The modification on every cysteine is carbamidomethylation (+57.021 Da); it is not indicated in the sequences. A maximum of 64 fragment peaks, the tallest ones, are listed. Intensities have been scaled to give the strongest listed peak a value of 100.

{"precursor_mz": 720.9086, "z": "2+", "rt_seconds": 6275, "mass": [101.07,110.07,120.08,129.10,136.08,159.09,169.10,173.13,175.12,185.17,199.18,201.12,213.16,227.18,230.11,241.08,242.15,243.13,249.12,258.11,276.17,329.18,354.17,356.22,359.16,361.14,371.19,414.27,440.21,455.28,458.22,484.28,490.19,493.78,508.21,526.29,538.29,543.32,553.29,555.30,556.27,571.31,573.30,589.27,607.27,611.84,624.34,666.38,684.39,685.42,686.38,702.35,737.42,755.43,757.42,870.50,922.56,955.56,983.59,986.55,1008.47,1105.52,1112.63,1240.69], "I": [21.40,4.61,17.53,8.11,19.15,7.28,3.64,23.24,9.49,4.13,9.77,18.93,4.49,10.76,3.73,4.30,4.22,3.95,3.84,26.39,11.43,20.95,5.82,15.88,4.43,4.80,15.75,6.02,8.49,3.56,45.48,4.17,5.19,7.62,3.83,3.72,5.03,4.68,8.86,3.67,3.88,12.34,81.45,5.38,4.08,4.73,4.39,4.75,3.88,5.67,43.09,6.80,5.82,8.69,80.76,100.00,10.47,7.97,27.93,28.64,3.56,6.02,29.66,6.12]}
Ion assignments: 101.07 -> immonium Q, 169.10 -> int(PA), 173.13 -> a2, 175.12 -> y1, 199.18 -> int(IL-CO), 201.12 -> b2, 227.18 -> int(IL), 230.11 -> int(QE-CO), 242.15 -> int(IQ), 243.13 -> int(EI), 258.11 -> int(QE), 276.17 -> y2, 329.18 -> b3, 356.22 -> int(EIL), 371.19 -> int(IQE), 440.21 -> b4-H2O, 458.22 -> b4, 484.28 -> int(IQEI), 543.32 -> a5, 553.29 -> b5-H2O, 556.27 -> y5-NH3, 571.31 -> b5, 573.30 -> y5, 611.84 -> y11-H2O 2+, 666.38 -> b6-H2O, 684.39 -> b6, 686.38 -> y6, 737.42 -> b7-H2O, 755.43 -> b7, 757.42 -> y7, 870.50 -> y8, 983.59 -> y9, 1112.63 -> y10, 1240.69 -> y11
Leading candidate: SIQEILALPAETR
Confidence: 0.99
Modified residues: none; Formula: C63H109N17O21; Intensity explained: 77%; Bonds covered: 9 of 12; Neutral mass: 1439.803 Da; Order not fixed by the main ion series: S1-I2, P9-E11

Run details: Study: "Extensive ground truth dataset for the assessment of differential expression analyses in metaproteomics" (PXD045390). The protease used was trypsin. Which instrument and fragmentation? Orbitrap Exploris 480 and HCD.